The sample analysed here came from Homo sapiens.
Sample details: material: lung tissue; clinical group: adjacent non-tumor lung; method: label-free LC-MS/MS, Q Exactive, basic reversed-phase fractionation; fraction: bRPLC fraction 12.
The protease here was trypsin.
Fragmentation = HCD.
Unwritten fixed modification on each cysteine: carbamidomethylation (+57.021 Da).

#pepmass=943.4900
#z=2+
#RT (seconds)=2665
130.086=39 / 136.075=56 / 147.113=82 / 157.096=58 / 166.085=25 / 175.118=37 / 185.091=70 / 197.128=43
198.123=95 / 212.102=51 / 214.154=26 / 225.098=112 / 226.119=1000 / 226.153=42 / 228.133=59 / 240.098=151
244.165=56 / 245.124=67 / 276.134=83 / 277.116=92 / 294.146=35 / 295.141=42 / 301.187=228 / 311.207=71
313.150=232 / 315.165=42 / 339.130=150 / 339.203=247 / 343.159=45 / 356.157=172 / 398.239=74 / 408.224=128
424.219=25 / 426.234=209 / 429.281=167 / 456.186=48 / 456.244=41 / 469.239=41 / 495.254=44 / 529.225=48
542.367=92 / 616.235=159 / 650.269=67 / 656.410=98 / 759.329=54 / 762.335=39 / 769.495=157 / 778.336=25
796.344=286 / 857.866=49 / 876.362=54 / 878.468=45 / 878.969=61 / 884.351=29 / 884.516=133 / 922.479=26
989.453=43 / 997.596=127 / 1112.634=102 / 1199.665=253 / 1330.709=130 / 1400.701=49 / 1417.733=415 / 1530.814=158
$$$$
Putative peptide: (carb)-SPQISMSDIDLNLKGPK
Match confidence: 0.99
Mass error: +2.1 ppm
Share of listed intensity explained: 48%
From protein: Neuroblast differentiation-associated protein AHNAK (AHNAK, Q09666)
Location: 4516-4532
Precursor neutral mass: 1884.965 Da
Ion assignments: 130.086 [y1-NH3], 147.113 [y1], 226.153 [y2-H2O], 244.165 [y2], 301.187 [y3], 339.130 [b3-NH3], 339.203 [int(PQI)], 343.159 [int(DLN)], 356.157 [b3], 426.234 [int(PQIS)], 429.281 [y4], 456.244 [int(IDLN)], 469.239 [b4], 542.367 [y5], 656.410 [y6], 769.495 [y7], 878.468 [y16++], 878.969 [y16++ M+1], 884.516 [y8], 997.596 [y9], 1112.634 [y10], 1199.665 [y11], 1330.709 [y12], 1400.701 [y13-NH3], 1417.733 [y13], 1530.814 [y14]